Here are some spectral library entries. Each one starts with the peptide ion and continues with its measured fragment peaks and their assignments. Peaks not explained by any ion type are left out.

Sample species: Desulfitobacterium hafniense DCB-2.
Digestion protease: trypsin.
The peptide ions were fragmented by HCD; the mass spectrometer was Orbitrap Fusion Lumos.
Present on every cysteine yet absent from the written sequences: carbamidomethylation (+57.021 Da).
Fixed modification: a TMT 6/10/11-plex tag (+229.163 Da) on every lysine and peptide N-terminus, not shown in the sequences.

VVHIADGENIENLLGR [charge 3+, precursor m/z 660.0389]
m=110.072 h=41 [imm H]
m=158.093 h=5 [y1-NH3]
m=175.119 h=12 [y1]
m=187.072 h=5 [internal-AD]
m=230.171 h=15 [intact tag]
m=232.141 h=9 [y2]
m=244.093 h=10 [internal-EN]
m=283.188 h=58 [b3++]
m=301.245 h=12 [a1]
m=328.199 h=5 [y3-NH3]
m=329.240 h=32 [b1]
m=339.730 h=11 [b4++]
m=345.226 h=8 [y3]
m=357.178 h=8 [internal-ENI]
m=375.249 h=8 [b5++]
m=400.314 h=8 [a2]
m=428.309 h=95 [b2]
m=432.763 h=16 [b6++]
m=458.310 h=6 [y4]
m=461.273 h=9 [b7++]
m=525.795 h=7 [b8++]
m=537.373 h=17 [a3]
m=565.368 h=100 [b3]
m=572.354 h=22 [y5]
m=582.817 h=8 [b9++]
m=678.453 h=9 [b4]
m=683.385 h=5 [y6-H2O]
m=701.397 h=27 [y6]
m=814.481 h=11 [y7]
m=911.498 h=5 [y8-NH3]
m=928.524 h=17 [y8]
m=1114.589 h=21 [y10]
m=1229.616 h=15 [y11]
m=1283.630 h=5 [y12-NH3]
m=1300.653 h=18 [y12]
Reliability: 0.99

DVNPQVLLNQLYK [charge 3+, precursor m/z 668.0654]
m=226.119 h=31 [internal-PQ]
m=230.171 h=30 [intact tag]
m=243.109 h=7 [internal-NQ]
m=345.198 h=8 [b1]
m=356.194 h=5 [internal-LNQ]
m=376.277 h=33 [y1]
m=444.267 h=13 [b2]
m=530.315 h=5 [a3]
m=539.341 h=57 [y2]
m=558.311 h=100 [b3]
m=652.425 h=24 [y3]
m=755.428 h=10 [a5]
m=763.460 h=7 [y4-NH3]
m=780.484 h=9 [y4]
m=783.423 h=54 [b5]
m=854.496 h=6 [a6]
m=877.502 h=5 [y5-NH3]
m=882.492 h=31 [b6]
m=894.528 h=19 [y5]
m=995.576 h=15 [b7]
m=1007.613 h=6 [y6]
Reliability: 0.99

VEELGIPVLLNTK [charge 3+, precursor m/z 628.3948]
m=169.134 h=34 [internal-PV-CO]
m=197.130 h=34 [internal-PV]
m=199.182 h=6 [internal-LL-CO]
m=227.177 h=2 [internal-LL]
m=230.172 h=16 [intact tag]
m=287.183 h=2 [y3-H2O++]
m=301.246 h=4 [a1]
m=310.214 h=16 [internal-IPV]
m=329.241 h=7 [b1]
m=376.279 h=21 [y1]
m=430.289 h=2 [a2]
m=458.285 h=9 [b2]
m=459.316 h=3 [y2-H2O]
m=477.327 h=25 [y2]
m=559.333 h=6 [a3]
m=573.360 h=8 [y3-H2O]
m=574.344 h=12 [y3-NH3]
m=587.328 h=26 [b3]
m=591.371 h=53 [y3]
m=672.418 h=4 [a4]
m=686.444 h=3 [y4-H2O]
m=687.430 h=7 [y4-NH3]
m=700.413 h=17 [b4]
m=704.455 h=27 [y4]
m=729.440 h=2 [a5]
m=739.424 h=2 [b5-H2O]
m=757.434 h=100 [b5]
m=799.529 h=2 [y5-H2O]
m=800.515 h=4 [y5-NH3]
m=817.540 h=14 [y5]
m=842.524 h=15 [a6]
m=852.509 h=2 [b6-H2O]
m=870.519 h=55 [b6]
m=916.609 h=2 [y6]
m=967.573 h=2 [b7]
m=1013.662 h=4 [y7]
m=1066.641 h=7 [b8]
Reliability: 0.99